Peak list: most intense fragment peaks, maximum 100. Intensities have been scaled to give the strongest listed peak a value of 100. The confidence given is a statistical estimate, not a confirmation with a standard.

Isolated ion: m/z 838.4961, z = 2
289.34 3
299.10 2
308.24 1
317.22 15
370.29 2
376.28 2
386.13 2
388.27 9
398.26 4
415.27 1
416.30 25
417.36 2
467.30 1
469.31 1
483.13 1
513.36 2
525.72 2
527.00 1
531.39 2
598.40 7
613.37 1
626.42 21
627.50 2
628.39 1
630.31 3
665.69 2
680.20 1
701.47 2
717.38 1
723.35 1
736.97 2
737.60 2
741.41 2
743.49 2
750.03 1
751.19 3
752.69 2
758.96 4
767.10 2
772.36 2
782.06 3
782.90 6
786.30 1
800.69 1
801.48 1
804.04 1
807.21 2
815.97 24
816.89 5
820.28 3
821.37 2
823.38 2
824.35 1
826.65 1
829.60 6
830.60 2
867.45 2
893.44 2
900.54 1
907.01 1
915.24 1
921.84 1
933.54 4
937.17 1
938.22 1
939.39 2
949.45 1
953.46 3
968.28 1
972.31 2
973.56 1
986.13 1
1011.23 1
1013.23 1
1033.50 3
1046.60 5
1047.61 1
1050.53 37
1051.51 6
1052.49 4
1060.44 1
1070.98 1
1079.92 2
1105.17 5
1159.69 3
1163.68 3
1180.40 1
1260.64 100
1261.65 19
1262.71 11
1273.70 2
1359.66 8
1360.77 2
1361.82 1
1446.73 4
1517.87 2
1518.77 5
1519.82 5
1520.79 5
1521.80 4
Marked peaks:
1260.64,y10
1050.53,y8
416.30,b2
626.42,b4
1261.65,y10 isotope
317.22,b1
388.27,a2
1359.66,y11
598.40,a4
1051.51,y8 isotope
829.60,precursor-H2O^2+
1046.60,b8
398.26,b2-H2O
933.54,b7
1033.50,y8-NH3
1163.68,y9
953.46,y7
630.31,y4
1159.69,b9
1360.77,y11 isotope
525.72,y8^2+
627.50,b4 isotope
386.13,y2-NH3
417.36,b2 isotope
1047.61,b8 isotope
Putative peptide: [TMT6plex]-SVPLPPLILNC[Nethylmaleimide]R (secure)
Calculated monoisotopic mass: 1674.9694 Da
Explained intensity: 61%
Backbone bonds with an ion: 8 of 11
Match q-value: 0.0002
Protein match: Microfibril-associated glycoprotein 3 (Mfap3, Q922T2)
Residues: 231-242
Neutral mass: 1674.978 Da
Order not shown by the fragments: P6-L7, N10-R12

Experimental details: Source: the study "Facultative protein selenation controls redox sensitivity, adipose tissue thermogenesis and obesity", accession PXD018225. Species sampled: Mus musculus. The digest was prepared with trypsin. How were the spectra acquired? On LTQ Orbitrap Velos, using CID. Fragments were measured at unit resolution, so match them within 0.5 m/z.